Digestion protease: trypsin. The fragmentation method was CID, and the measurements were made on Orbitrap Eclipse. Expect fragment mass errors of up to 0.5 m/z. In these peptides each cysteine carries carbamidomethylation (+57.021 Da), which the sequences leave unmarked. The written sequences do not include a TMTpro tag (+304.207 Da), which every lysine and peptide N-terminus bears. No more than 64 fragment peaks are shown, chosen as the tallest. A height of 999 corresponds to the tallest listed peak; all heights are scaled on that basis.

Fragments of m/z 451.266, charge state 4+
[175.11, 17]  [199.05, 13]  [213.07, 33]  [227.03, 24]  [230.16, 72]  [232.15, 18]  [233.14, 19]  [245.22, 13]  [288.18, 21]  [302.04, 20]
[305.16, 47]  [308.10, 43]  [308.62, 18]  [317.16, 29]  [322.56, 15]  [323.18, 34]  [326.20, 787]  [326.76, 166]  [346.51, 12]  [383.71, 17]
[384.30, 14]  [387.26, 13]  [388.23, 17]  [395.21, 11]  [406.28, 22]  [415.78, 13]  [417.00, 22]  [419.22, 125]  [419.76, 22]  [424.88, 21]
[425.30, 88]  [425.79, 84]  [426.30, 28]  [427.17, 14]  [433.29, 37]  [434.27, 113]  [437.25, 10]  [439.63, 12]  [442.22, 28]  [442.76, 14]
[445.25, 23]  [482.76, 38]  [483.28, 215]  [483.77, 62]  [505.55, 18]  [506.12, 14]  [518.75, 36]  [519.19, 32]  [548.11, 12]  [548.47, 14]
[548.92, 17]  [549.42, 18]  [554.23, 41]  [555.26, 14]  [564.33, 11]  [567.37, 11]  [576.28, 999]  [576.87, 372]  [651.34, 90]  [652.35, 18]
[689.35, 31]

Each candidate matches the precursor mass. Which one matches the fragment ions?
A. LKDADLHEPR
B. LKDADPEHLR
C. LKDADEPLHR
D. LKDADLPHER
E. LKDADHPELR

Option: B; peptide: LKDADPEHLR.

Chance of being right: 99%
Ions assigned: 288.18 = y2; 425.30 = y3; 554.23 = y4; 651.34 = y5; 326.20 = y5 2+; 419.22 = y7 2+; 425.79 = b2 2+; 483.28 = b3 2+; 576.28 = b5 2+; 689.35 = b7 2+; 555.26 = y4 13C; 652.35 = y5 13C